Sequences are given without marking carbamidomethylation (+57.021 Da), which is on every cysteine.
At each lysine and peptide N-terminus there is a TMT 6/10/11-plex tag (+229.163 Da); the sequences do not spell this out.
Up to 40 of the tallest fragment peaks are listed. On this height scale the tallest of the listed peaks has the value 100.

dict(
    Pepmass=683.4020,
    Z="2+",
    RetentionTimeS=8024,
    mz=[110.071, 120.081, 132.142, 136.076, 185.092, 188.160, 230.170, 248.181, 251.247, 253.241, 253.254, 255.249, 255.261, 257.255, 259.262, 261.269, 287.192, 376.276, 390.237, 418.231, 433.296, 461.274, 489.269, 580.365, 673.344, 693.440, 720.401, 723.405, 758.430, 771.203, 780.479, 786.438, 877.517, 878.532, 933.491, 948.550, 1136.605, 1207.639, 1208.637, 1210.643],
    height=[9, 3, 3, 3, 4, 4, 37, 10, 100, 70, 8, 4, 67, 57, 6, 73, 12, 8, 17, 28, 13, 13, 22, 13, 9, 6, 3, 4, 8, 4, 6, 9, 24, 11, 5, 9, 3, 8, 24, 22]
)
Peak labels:
120.08	F immonium
230.17	intact tag
287.19	b1
376.28	y1
390.24	a2
418.23	b2
433.30	y2
461.27	a3
489.27	b3
580.37	y3
673.34	b5
693.44	y4
780.48	y5
786.44	b6
933.49	b7
Top hit: GMAPSLFGK
ID confidence: 0.99
Molecular formula: C57[13C]8H106N12[15N]2O15S
Calculated monoisotopic mass: 1364.7892 Da
Precursor error: +0.2 ppm
Matched intensity: 27%
Cleavages seen: 8 of 8
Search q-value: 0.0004
Protein match: EF-hand domain-containing protein (MGAL_10B044847, A0A8B6BEK1)
Protein positions: 578-586

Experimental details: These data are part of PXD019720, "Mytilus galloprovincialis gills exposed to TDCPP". In terms of species, the sample is from Mytilus galloprovincialis. The sample: run type: fraction series; material: gills; mixed conditions: control, solvent control (acetone) and TDCPP 10 µg/L at 7 and 28 days; extract: high pH reversed-phase peptide fraction; fraction: fraction 8. Proteolysis: trypsin. Instrument of acquisition: LTQ Orbitrap Elite.